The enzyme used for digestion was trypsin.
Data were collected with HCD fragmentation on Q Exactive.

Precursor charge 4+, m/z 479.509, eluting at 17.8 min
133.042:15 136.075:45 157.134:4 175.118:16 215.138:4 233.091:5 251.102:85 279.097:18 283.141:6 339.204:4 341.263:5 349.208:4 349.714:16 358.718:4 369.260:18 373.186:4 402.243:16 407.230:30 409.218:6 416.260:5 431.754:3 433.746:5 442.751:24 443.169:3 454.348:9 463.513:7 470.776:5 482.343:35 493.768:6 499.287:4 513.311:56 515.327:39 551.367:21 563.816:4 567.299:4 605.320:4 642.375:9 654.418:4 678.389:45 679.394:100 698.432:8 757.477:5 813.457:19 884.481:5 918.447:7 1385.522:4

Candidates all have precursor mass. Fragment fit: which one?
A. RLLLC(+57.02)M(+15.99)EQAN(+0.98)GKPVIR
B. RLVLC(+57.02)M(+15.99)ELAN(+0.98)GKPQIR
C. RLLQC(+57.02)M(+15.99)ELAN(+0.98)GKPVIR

Candidate B: RLVLC(+57.02)M(+15.99)ELAN(+0.98)GKPQIR. Matched b and y ion counts: 1 for A, 15 for B and 1 for C.

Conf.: 0.99
Ion assignments: 133.042 -> Imm-C(cam), 175.118 -> y1, 339.204 -> int. PQI, 341.263 -> a3, 349.714 -> y6++, 369.260 -> b3, 373.186 -> int. VLC(+57.02), 407.230 -> y7++, 416.260 -> y3, 442.751 -> y8++, 454.348 -> a4, 463.513 -> precursor-CH4SO++++, 482.343 -> b4, 499.287 -> y9++, 513.311 -> y4, 563.816 -> y10++, 642.375 -> b5, 698.432 -> y6, 813.457 -> y7, 884.481 -> y8, 918.447 -> b7